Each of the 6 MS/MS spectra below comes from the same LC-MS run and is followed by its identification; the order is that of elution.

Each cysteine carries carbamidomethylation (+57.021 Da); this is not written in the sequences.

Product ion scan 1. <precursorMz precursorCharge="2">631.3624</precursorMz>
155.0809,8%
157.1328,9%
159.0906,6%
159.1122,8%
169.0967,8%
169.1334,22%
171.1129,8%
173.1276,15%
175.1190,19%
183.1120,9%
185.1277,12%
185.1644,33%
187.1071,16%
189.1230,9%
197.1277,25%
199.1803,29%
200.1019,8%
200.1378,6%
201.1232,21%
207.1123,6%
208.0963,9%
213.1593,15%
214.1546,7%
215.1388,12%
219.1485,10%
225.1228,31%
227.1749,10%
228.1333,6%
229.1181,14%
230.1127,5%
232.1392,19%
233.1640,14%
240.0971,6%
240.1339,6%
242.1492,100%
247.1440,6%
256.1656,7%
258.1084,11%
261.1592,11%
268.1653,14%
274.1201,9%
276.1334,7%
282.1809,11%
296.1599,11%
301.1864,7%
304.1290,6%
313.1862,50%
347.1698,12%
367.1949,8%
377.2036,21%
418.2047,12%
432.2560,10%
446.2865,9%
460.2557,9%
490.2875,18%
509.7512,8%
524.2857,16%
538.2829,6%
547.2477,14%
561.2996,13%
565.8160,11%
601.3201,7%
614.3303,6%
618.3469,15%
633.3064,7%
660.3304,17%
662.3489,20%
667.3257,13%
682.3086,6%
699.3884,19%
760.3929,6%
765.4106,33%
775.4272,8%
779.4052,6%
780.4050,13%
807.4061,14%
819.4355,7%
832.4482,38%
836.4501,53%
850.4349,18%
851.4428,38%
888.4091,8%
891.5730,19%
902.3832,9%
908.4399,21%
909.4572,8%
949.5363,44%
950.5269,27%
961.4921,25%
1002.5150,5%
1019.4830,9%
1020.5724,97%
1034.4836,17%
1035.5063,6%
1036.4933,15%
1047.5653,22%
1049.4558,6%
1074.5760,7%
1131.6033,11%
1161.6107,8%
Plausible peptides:
1. LQALAFQLTEK | 99%
Share of listed intensity explained: 34%
Measured neutral mass: 1260.710 Da
Labelled peaks:
mz,ion
214.15,a(2)
225.12,b(2)-NH3
242.15,b(2)
256.17,ALA internal
296.16,b(3)-NH3
313.19,b(3)
347.17,AFQ internal
377.20,y(3)
460.26,LAFQ internal
490.29,y(4)
565.82,y(10)-H2O²⁺
601.32,y(5)-NH3
618.35,y(5)
765.41,y(6)
836.45,y(7)
949.54,y(8)
1020.57,y(9)
1131.60,y(10)-NH3

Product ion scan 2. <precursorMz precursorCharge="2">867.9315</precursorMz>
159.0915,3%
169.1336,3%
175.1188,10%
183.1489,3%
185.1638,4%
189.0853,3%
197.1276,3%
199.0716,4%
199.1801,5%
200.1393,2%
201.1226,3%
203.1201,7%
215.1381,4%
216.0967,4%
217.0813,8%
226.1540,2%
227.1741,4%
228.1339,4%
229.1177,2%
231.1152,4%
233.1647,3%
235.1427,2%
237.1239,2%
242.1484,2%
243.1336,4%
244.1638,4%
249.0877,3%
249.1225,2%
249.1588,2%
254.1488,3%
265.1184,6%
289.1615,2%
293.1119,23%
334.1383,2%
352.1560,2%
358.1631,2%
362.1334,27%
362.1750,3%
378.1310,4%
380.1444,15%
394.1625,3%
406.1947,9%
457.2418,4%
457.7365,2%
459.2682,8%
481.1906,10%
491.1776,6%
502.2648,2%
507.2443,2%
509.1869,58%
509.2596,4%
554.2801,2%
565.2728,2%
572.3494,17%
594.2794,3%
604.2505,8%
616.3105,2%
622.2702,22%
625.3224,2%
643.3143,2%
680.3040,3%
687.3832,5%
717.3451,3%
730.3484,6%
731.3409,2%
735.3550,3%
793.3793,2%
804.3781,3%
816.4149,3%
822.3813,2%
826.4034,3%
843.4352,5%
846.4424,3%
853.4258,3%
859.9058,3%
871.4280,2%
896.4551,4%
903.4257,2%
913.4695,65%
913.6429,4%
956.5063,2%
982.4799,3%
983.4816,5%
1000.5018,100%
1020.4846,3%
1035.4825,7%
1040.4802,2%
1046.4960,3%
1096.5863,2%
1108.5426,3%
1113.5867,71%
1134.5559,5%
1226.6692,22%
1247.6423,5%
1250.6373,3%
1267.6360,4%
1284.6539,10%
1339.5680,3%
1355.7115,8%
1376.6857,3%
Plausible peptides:
1. DTYEIISPEDIGLNR | 99%
Share of listed intensity explained: 74%
Measured neutral mass: 1733.848 Da
Labelled peaks:
mz,ion
175.12,y(1)
189.09,a(2)
199.07,b(2)-H2O
199.18,II-CO internal
200.14,LN-CO internal
201.12,IS internal
215.14,EI-CO internal
217.08,b(2)
227.17,II internal
228.13,LN internal
229.12,DI internal
237.12,TY-CO internal
243.13,EI internal
265.12,TY internal
289.16,y(2)
293.11,YE internal
362.13,b(3)-H2O
380.14,b(3)
394.16,TYE internal
406.19,YEI internal
457.24,y(8)²⁺
459.27,y(4)
481.19,a(4)
491.18,b(4)-H2O
507.24,TYEI internal
509.19,b(4)
572.35,y(5)
594.28,a(5)
622.27,b(5)
687.38,y(6)
717.35,b(6)-H2O
735.36,b(6)
804.38,b(7)-H2O
816.41,y(7)
822.38,b(7)
913.47,y(8)
983.48,y(9)-NH3
1000.50,y(9)
1113.59,y(10)
1226.67,y(11)
1355.71,y(12)

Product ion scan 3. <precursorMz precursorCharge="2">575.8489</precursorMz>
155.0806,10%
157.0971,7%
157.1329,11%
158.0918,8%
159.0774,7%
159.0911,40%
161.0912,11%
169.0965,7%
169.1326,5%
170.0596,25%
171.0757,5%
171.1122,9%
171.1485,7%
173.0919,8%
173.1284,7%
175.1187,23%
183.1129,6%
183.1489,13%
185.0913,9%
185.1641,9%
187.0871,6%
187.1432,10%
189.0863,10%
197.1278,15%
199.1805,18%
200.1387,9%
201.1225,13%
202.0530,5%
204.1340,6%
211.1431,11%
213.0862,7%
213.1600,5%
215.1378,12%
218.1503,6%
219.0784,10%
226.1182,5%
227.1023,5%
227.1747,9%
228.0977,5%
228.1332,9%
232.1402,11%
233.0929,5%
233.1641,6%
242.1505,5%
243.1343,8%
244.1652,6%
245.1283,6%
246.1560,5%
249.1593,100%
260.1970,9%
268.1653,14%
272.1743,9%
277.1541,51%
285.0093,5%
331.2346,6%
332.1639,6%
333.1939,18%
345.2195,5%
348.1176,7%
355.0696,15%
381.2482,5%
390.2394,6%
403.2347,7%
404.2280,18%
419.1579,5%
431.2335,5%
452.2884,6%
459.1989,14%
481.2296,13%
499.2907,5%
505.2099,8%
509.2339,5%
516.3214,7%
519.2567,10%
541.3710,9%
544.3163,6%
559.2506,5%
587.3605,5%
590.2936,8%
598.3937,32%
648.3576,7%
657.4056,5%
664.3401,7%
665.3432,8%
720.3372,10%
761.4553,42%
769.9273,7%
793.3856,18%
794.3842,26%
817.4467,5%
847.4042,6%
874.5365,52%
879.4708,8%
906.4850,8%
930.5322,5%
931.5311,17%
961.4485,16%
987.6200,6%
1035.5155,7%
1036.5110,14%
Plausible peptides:
1. YLLYGPLLAK | 99%
Share of listed intensity explained: 30%
Measured neutral mass: 1149.683 Da
Labelled peaks:
mz,ion
200.14,y(2)-H2O
201.12,y(2)-NH3
218.15,y(2)
249.16,a(2)
268.17,GPL internal
277.15,b(2)
331.23,y(3)
381.25,GPLL internal
390.24,b(3)
541.37,y(5)
598.39,y(6)
761.46,y(7)
874.54,y(8)
987.62,y(9)

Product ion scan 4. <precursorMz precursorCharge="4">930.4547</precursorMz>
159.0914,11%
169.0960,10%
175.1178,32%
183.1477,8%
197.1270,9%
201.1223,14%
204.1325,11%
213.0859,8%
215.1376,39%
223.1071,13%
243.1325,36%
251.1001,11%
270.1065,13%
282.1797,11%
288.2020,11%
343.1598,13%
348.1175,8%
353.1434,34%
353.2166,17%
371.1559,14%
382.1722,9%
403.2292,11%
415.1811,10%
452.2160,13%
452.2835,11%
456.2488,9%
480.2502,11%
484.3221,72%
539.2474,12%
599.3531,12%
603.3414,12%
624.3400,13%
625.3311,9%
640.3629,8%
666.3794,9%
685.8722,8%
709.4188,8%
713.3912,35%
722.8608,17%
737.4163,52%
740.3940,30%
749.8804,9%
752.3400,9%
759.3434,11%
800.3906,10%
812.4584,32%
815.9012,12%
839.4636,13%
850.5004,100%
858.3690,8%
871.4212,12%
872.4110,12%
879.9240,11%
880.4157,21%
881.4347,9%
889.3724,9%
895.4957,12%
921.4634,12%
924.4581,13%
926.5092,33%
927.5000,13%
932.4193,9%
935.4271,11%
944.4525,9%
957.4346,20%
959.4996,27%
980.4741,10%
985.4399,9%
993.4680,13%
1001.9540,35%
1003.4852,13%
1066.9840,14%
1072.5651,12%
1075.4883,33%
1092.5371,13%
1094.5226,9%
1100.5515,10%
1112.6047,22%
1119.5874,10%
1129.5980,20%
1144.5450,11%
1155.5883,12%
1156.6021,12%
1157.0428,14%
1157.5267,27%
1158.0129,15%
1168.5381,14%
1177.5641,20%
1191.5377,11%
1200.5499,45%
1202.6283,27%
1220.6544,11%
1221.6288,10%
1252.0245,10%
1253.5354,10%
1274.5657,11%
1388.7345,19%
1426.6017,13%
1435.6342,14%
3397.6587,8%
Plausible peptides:
1. APIAVGDIIPDGTVSYFDEQDQM[Oxidation]QSVSVHSLAQGK | 99%
Share of listed intensity explained: 42%
Source protein: Glutaredoxin-dependent peroxiredoxin (R9W2E1)
Protein positions: 2-36
Measured neutral mass: 3717.790 Da
Labelled peaks:
mz,ion
169.10,b(2)
204.13,y(2)
270.11,PDG internal
282.18,b(3)
343.16,AVGD internal
353.22,b(4)
371.16,PDGT internal
403.23,y(4)
452.28,b(5)
603.34,y(6)
624.34,b(7)
709.42,a(8)
737.42,b(8)
740.39,y(7)
749.88,y(14)-NH3²⁺
815.90,y(15)²⁺
839.46,y(8)
850.50,b(9)
871.42,y(16)-NH3²⁺
879.92,y(16)²⁺
926.51,y(9)
935.43,y(17)-H2O²⁺
944.45,y(17)²⁺
1001.95,y(18)²⁺
1066.98,y(19)-NH3²⁺
1075.49,y(19)²⁺
1112.60,y(11)
1119.59,b(12)
1157.04,y(20)²⁺
1168.54,y(21)-CH4SO²⁺
1191.54,y(21)-H2O²⁺
1200.55,y(21)²⁺
1202.63,b(13)-H2O
1220.65,b(13)
1388.73,b(15)-H2O

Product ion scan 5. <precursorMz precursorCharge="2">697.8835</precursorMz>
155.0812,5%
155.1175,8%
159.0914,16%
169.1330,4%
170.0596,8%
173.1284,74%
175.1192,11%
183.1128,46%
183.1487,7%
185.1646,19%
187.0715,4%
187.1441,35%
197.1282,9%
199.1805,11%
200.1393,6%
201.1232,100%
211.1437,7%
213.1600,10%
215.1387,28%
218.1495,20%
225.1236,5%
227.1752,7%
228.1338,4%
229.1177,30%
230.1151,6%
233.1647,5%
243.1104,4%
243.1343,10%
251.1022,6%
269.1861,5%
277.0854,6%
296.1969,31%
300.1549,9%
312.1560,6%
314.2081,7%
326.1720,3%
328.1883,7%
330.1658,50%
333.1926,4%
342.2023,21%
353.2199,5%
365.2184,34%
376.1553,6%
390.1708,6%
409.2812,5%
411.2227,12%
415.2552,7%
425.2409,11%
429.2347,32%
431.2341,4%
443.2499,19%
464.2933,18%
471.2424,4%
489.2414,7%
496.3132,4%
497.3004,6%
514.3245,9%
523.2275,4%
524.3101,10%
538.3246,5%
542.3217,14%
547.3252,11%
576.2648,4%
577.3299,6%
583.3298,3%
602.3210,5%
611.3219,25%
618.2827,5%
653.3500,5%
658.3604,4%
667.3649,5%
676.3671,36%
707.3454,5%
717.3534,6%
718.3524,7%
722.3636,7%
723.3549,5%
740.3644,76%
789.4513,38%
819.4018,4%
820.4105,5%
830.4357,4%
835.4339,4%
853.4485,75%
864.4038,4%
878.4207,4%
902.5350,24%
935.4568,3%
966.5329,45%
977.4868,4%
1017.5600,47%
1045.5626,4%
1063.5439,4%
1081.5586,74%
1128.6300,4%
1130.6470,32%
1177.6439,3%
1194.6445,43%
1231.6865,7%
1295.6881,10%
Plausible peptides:
1. VTLDLIEM[Oxidation]VFAK | 99%
Share of listed intensity explained: 79%
Measured neutral mass: 1393.752 Da
Labelled peaks:
mz,ion
173.13,a(2)
183.11,b(2)-H2O
187.14,TL-CO internal
197.13,TL-H2O internal
199.18,LI-CO internal
200.14,y(2)-H2O
201.12,b(2)
215.14,TL internal
218.15,y(2)
225.12,IE-H2O internal
227.18,LI internal
229.12,LD internal
243.13,IE internal
277.09,EM[Oxidation] internal
296.20,b(3)-H2O
312.16,TLD-H2O internal
314.21,b(3)
330.17,TLD internal
342.20,LDL internal
365.22,y(3)
376.16,EM[Oxidation]V internal
390.17,IEM[Oxidation] internal
411.22,b(4)-H2O
429.23,b(4)
443.25,TLDL internal
471.24,DLIE internal
489.24,IEM[Oxidation]V internal
514.32,a(5)
524.31,b(5)-H2O
542.32,b(5)
547.33,y(5)-CH4SO
611.32,y(5)
676.37,y(6)-CH4SO
740.36,y(6)
789.45,y(7)-CH4SO
835.43,y(7)-H2O
853.45,y(7)
902.54,y(8)-CH4SO
966.53,y(8)
1017.56,y(9)-CH4SO
1063.54,y(9)-H2O
1081.56,y(9)
1130.65,y(10)-CH4SO
1194.64,y(10)
1231.69,y(11)-CH4SO
1295.69,y(11)

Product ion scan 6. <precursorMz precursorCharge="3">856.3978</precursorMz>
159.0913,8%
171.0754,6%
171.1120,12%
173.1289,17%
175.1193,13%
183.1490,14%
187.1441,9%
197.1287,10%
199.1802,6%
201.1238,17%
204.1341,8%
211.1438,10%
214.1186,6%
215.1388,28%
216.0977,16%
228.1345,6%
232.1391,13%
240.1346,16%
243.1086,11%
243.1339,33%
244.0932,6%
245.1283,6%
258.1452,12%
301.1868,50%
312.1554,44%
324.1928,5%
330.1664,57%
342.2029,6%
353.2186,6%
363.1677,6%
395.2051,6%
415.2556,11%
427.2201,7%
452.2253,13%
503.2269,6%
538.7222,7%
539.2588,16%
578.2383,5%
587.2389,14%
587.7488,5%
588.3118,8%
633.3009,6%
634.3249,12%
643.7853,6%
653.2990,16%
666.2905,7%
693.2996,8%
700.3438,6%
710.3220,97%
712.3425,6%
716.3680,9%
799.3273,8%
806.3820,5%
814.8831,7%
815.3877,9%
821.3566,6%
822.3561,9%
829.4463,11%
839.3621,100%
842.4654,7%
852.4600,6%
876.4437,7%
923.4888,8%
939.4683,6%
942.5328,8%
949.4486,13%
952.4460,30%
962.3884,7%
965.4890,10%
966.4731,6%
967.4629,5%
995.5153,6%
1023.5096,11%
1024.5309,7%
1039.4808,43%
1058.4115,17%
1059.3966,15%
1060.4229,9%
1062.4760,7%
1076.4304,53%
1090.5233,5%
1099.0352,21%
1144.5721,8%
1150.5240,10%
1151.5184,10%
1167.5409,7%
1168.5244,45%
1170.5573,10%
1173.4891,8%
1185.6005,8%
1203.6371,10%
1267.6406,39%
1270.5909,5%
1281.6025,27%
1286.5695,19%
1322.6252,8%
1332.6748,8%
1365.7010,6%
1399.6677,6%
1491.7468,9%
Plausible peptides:
1. SGAFGTYDYNPLLESLEGNSGYGR | 99%
Share of listed intensity explained: 60%
Measured neutral mass: 2566.172 Da
Labelled peaks:
mz,ion
173.13,SL-CO internal
175.12,y(1)
183.15,PL-CO internal
201.12,SL internal
211.14,PL internal
215.14,LE-CO internal
216.10,b(3)
232.14,y(2)
243.13,LE internal
312.16,LES-H2O internal
330.17,LES internal
363.17,b(4)
395.21,y(3)
452.23,y(4)
503.23,b(6)-H2O
539.26,y(5)
653.30,y(6)
666.29,b(7)-H2O
693.30,y(7)-NH3
710.32,y(7)
799.33,b(8)
821.36,y(8)-H2O
839.36,y(8)
952.45,y(9)
962.39,b(9)
1039.48,y(10)
1058.41,b(10)-H2O
1059.40,b(10)-NH3
1076.43,b(10)
1150.52,y(11)-H2O
1151.52,y(11)-H2O isotope
1167.54,y(21)-H2O²⁺
1168.52,y(11)
1173.49,b(11)
1281.60,y(12)
1286.57,b(12)
1399.67,b(13)
1491.75,y(14)

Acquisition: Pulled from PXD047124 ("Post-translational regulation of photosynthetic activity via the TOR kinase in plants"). This one is from Nicotiana benthamiana. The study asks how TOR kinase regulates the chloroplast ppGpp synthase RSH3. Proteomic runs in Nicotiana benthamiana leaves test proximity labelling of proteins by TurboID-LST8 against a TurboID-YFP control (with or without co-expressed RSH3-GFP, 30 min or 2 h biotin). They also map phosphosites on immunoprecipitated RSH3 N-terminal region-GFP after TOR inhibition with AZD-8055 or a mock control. Experimental condition: material: leaf; treatment: biotin labelling; time: 2 h; extract: streptavidin enrichment of biotinylated proteins. For digestion, trypsin was used. MS/MS on Q Exactive, fragmentation by HCD.